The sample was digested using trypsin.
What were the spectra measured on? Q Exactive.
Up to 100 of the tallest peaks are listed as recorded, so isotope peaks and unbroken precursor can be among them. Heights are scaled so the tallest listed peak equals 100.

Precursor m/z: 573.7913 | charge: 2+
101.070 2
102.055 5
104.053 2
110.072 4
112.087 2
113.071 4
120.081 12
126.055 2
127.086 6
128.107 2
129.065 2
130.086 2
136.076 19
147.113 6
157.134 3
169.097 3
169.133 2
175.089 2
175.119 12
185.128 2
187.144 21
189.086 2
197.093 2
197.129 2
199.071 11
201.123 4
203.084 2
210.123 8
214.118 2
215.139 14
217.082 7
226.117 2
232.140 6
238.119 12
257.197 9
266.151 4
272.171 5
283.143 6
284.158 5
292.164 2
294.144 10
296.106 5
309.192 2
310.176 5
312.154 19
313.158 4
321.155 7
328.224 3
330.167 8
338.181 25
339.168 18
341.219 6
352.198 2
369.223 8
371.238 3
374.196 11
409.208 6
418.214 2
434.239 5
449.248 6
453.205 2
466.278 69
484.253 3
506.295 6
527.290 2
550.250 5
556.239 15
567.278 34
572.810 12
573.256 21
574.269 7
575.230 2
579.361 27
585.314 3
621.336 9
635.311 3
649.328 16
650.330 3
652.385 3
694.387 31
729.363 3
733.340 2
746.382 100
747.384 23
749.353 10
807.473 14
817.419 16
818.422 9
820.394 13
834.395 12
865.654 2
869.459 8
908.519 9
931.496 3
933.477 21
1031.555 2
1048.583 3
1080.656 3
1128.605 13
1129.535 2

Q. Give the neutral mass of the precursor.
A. The neutral mass is 1145.568 Da, from (m/z − 1.00728) × 2.

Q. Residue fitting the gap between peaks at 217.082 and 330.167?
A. The two peaks differ by 113.085; this matches leucine or isoleucine (L/I), residue mass 113.084.

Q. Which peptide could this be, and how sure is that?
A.
- ESIAPPVDYR [confident]

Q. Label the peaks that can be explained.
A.
a1 102.055
imm R-NH3 112.087
imm Y 136.076
y1 175.119
a2 189.086
b2-H2O 199.071
b2 217.082
internal-APP 266.151
b3-H2O 312.154
b3-H2O isotope 313.158
y2-NH3 321.155
b3 330.167
y2 338.181
internal-PPVD 409.208
y3 453.205
y5 649.328
y5 isotope 650.330
y6 746.382
y6 isotope 747.384
y7 817.419
y7 isotope 818.422

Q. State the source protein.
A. GH27720p (ssp5, Q9VGD8), residues 127 to 136.

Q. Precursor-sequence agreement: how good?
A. The theoretical value, m/z 573.7931, yields a relative error of -3.2 ppm.

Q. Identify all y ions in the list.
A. y1, y2, y3, y5, y6 and y7.

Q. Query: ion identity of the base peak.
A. m/z 746.382 is identified as y6, representing the last 6 residues (PPVDYR), charge 1+.